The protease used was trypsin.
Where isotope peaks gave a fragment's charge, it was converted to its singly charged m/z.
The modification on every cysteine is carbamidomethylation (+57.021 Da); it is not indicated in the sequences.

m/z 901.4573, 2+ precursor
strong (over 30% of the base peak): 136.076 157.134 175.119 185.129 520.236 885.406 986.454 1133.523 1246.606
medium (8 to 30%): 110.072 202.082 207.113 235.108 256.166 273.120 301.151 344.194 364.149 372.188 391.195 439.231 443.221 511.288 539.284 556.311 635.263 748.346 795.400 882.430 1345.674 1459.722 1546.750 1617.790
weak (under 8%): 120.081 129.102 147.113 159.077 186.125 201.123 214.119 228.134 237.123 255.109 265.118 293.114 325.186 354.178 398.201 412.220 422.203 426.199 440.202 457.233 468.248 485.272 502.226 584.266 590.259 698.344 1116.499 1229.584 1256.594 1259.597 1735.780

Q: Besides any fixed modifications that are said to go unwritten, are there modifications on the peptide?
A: The answer is no.

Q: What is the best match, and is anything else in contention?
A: AIASNVLFTHLDESER
Confidence in the match: very high, 99%

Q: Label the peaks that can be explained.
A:
- 110.07: imm(H)
- 120.08: imm(F)
- 157.13: a2
- 159.08: int AS
- 175.12: y1
- 185.13: b2
- 186.13: int NV-CO
- 202.08: int SN
- 214.12: int NV
- 255.11: int ASN-H2O
- 256.17: b3
- 273.12: int ASN
- 301.15: int SNV
- 325.19: b4-H2O
- 372.19: int ASNV
- 391.20: y3
- 439.23: b5-H2O
- 502.23: y4-H2O
- 520.24: y4
- 539.28: b6-NH3
- 556.31: b6
- 635.26: y5
- 748.35: y6
- 885.41: y7
- 986.45: y8
- 1116.50: y9-NH3
- 1133.52: y9
- 1229.58: y10-NH3
- 1246.61: y10
- 1345.67: y11
- 1459.72: y12
- 1546.75: y13
- 1617.79: y14

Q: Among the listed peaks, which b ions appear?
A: b2, b3 and b6.

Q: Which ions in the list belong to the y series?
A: y1, y3, y4, y5, y6, y7, y8, y9, y10, y11, y12, y13 and y14.

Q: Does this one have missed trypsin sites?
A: There are none.

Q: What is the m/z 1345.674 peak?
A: m/z 1345.674 is identified as y11, representing the last 11 residues (VLFTHLDESER), charge 1+.